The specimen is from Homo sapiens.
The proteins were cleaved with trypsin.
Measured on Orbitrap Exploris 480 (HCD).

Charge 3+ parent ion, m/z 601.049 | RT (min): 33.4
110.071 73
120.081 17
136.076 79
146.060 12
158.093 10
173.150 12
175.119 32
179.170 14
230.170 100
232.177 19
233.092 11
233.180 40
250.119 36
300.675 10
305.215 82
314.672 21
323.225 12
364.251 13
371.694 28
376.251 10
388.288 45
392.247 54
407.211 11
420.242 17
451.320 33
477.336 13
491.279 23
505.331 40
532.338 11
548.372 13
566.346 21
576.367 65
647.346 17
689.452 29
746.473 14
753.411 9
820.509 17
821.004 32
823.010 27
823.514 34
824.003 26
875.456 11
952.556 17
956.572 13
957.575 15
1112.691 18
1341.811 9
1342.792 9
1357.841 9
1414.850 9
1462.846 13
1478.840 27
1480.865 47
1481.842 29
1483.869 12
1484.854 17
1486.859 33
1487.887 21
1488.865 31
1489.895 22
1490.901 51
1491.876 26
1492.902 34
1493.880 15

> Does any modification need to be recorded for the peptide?
Yes. To report: a TMTpro tag on the N-terminus, a TMTpro tag on K7 and a TMTpro tag on K8.

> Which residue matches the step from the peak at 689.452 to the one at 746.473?
With a residue mass of 57.021, glycine (G) matches the gap of 57.021.

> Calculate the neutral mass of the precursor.
It is 1800.125 Da, since (m/z − 1.00728) × 3 gives that value.

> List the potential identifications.
1) [TMTpro]-SLALGGK[TMTpro]K[TMTpro]D | 99%

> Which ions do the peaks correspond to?
305.215: tag ion; 364.251: a1; 392.247: b1; 477.336: a2; 505.331: b2; 548.372: a3; 566.346: y2; 576.367: b3; 689.452: b4; 746.473: b5; 1112.691: y5

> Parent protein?
Pyrroline-5-carboxylate reductase 2 (PYCR2, Q96C36), residues 312 to 320.

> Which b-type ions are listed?
b1, b2, b3, b4 and b5.

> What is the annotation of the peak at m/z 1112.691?
The identity of the m/z 1112.691 peak is y5: the last 5 residues (GGKKD), charge 1+.